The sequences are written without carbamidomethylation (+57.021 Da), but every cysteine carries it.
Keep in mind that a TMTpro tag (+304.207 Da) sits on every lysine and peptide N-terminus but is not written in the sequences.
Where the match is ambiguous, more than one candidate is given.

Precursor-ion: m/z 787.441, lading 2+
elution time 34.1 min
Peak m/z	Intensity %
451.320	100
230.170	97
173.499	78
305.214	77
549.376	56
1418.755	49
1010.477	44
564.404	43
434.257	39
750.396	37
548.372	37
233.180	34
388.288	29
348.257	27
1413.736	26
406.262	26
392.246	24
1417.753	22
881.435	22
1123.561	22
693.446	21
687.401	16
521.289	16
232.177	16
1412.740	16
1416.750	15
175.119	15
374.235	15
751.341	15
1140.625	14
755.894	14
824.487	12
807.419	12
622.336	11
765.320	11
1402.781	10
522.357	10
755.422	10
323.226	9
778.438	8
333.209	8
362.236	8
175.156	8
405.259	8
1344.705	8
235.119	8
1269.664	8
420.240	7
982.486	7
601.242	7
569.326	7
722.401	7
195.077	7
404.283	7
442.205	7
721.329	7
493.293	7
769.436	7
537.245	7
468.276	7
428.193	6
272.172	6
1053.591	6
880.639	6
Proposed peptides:
* ESTQMELK (99%)
Calculated monoisotopic mass: 1572.8678 Da
Backbone bonds with an ion: 7 of 7
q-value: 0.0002
From protein: Proline-rich coiled-coil 2B (Prrc2b, D3ZZ51)
Precursor neutral mass: 1572.867 Da
Ions assigned: [(305.214, "tag ion"), (406.262, "a1"), (434.257, "b1"), (451.320, "y1"), (493.293, "a2"), (521.289, "b2"), (564.404, "y2"), (622.336, "b3"), (693.446, "y3"), (722.401, "a4"), (750.396, "b4"), (778.438, "p-H2O++"), (824.487, "y4"), (881.435, "b5"), (982.486, "a6"), (1010.477, "b6"), (1053.591, "y6"), (1123.561, "b7"), (1140.625, "y7")]

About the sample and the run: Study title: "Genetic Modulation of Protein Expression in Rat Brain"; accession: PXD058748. Derived from Rattus norvegicus. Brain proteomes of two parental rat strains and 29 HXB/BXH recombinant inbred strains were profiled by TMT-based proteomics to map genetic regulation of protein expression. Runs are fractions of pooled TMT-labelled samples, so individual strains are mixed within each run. Sample details: material: whole brain. The digesting enzyme was trypsin. Instrument = Orbitrap Fusion; fragmentation = HCD.